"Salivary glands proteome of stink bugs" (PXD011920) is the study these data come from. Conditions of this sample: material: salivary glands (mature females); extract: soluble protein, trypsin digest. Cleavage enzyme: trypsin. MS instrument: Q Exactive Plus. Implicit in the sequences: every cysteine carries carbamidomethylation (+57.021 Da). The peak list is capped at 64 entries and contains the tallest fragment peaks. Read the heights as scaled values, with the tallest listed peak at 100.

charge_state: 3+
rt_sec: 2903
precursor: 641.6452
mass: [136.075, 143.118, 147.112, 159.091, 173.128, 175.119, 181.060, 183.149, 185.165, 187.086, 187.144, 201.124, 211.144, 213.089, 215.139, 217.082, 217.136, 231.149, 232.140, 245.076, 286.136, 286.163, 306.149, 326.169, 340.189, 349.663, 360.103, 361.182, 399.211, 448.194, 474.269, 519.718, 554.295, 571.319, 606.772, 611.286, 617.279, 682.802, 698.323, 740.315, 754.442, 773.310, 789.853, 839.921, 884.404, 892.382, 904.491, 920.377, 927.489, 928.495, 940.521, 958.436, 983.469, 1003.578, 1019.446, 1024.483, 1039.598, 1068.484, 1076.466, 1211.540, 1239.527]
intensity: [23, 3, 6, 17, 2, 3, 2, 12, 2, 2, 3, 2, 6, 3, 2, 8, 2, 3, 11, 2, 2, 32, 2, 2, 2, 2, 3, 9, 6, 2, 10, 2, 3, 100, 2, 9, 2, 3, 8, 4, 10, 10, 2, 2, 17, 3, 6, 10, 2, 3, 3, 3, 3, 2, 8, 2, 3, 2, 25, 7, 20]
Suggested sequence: DEDIYHFVGYIPIEGR (secure, 99%)
Modified residues: none
Calculated mass: 1921.9210 Da
Error: -3.8 ppm
Matched intensity: 68%
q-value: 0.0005
Residues the ladder does not order: D1-E2, I4-H6
Peaks accounted for: 136.075: Imm-Y; 175.119: y1; 183.149: internal IP-CO; 211.144: internal IP; 217.082: a2; 232.140: y2; 245.076: b2; 286.163: y5++; 340.189: internal PIE; 360.103: b3; 361.182: y3; 448.194: internal YHF; 474.269: y4; 554.295: y5-NH3; 571.319: y5; 773.310: b6; 892.382: a7; 904.491: y8; 920.377: b7; 1019.446: b8; 1076.466: b9; 1211.540: a10; 1239.527: b10